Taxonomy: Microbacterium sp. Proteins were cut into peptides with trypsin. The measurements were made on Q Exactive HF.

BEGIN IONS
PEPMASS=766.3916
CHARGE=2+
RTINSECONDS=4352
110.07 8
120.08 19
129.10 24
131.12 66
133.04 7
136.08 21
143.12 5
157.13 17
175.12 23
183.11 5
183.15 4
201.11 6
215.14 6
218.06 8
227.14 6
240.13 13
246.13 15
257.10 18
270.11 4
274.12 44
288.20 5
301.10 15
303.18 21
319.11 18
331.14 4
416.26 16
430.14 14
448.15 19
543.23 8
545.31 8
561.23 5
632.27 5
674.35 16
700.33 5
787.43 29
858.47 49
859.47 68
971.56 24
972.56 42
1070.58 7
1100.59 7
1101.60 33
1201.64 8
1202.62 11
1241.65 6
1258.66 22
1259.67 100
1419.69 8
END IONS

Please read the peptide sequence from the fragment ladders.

With a charge of 2+, the precursor at m/z 766.3916 amounts to 1530.769 Da as a neutral molecule.

y series from the C-terminal end, starting value H2O + H+ (19.018):
y1 175.12: +156.10 = R
y(n) 303.18: +128.06 = a gap that fits Q, or A + G (order open)
y(n) 416.26: +113.08 = L/I
y(n) 545.31: +129.05 = E
y(n) 674.35: +129.04 = E
y(n) 787.43: +113.08 = L/I
y(n) 858.47: +71.04 = A
y(n) 971.56: +113.09 = L/I
y(n) 1100.59: +129.03 = E
y(n) 1201.64: +101.05 = T
y(n) 1258.66: +57.02 = G
The gap from the last y ion to the whole peptide (MH+) is 273.12, which corresponds to a gap that fits C(+57.02) + L/I, or S + W (order open)

With a proton (1.007) as the starting point, the b ladder from the N-terminus reads:
b2 274.12: +273.11 = a gap that fits C(+57.02) + L/I, or S + W (order open)
b3 331.14: +57.02 = G
b5 561.23: +230.09 = a gap that fits E + T, or M + V (order open)

From these steps alone: (273.11 Da)GTELALEEL(128.06 Da)R. Mass does not tell L from I, so L stands for either.

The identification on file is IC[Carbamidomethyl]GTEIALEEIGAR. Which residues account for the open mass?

273.11 Da is IC[Carbamidomethyl], whose residues add up to 273.115.
128.06 Da is GA, whose residues add up to 128.059.
The whole peptide comes to 1530.771 Da, against 1530.769 measured.

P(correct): 0.99
Interpreted peaks:
* 133.04 = immonium C(cam)
* 175.12 = y1
* 246.13 = a2
* 274.12 = b2
* 301.10 = int(C[Carbamidomethyl]GT-H2O)
* 303.18 = y3
* 319.11 = int(C[Carbamidomethyl]GT)
* 331.14 = b3
* 416.26 = y4
* 448.15 = int(C[Carbamidomethyl]GTE)
* 543.23 = b5-H2O
* 545.31 = y5
* 561.23 = b5
* 674.35 = y6
* 787.43 = y7
* 858.47 = y8
* 971.56 = y9
* 1100.59 = y10
* 1201.64 = y11
* 1258.66 = y12